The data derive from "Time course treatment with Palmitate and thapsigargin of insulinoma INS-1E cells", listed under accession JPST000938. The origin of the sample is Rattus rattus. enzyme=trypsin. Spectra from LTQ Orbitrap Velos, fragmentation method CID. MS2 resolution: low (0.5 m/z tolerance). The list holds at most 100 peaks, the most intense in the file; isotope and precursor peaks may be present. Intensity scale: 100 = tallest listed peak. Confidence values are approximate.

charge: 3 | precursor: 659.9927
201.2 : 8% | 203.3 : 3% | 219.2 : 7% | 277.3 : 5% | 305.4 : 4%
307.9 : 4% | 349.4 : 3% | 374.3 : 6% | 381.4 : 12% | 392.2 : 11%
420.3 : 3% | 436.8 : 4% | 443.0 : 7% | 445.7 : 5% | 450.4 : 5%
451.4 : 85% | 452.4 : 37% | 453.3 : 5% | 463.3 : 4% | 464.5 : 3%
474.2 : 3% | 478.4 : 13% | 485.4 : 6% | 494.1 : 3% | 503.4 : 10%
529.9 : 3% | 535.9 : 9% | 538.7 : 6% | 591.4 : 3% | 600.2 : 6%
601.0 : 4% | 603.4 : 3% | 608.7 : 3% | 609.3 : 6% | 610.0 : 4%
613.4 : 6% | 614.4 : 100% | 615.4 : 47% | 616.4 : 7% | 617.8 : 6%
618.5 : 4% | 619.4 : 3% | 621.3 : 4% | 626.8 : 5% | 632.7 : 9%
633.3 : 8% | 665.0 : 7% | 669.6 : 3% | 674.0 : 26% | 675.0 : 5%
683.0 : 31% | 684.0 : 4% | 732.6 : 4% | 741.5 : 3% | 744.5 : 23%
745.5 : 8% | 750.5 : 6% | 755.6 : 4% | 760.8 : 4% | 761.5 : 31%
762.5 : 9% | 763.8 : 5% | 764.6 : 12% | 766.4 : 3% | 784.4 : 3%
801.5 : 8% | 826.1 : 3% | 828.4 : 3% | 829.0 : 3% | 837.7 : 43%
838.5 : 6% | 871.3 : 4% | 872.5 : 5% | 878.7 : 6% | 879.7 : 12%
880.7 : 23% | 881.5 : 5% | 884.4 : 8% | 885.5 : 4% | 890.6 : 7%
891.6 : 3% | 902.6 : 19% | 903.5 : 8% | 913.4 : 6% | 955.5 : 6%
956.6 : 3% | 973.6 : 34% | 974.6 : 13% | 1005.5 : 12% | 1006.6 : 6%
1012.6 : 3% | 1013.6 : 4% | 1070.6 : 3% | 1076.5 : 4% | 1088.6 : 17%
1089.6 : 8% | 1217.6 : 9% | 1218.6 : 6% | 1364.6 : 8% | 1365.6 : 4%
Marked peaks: 451.4 y1 +K(+304.21); 614.4 y2 +Y; 761.5 y3 +M(+15.99); 381.4 y3(2+); 890.6 y4 +E; 1005.5 y5 +D; 503.4 y5(2+); 1076.5 y6 +A; 744.5 b3 +(+304.21)-FYE; 801.5 b4 +G; 902.6 b5 +T; 973.6 b6 +A; 1088.6 b7 +D; 1217.6 b8 +E; 1364.6 b9 +M(+15.99); 683.0 b9(2+); 764.6 b10(2+) +Y; 872.5 y4-H2O; 884.4 b5-H2O; 955.5 b6-H2O; 478.4 b6-H2O(2+); 1070.6 b7-H2O; 535.9 b7-H2O(2+); 674.0 b9-H2O(2+) or y9-NH3(2+); 745.5 b3 13C; 762.5 y3 13C; 885.5 b5-H2O 13C; 891.6 y4 13C; 903.5 b5 13C; 956.6 b6-H2O 13C; 974.6 b6 13C; 1006.6 y5 13C; 1089.6 b7 13C; 1218.6 b8 13C; 1365.6 b9 13C
First choice: (+304.21)-FYEGTADEM(+15.99)YK(+304.21)
Match probability: 99%
Not ruled out: none close
Modified residues: an iTRAQ 8-plex tag on the N-terminus, oxidation on M9 and an iTRAQ 8-plex tag on K11; Chemical formula: C75[13C]14H132N18[15N]2O28S; Calculated monoisotopic mass: 1976.9651 Da; Intensity explained: 56%; Bonds covered: 8 of 10; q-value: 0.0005; Source protein: Hydroxyacylglutathione hydrolase, mitochondrial (Hagh, O35952); Observed mass: 1976.956 Da; Residues the ladder does not order: F1-E3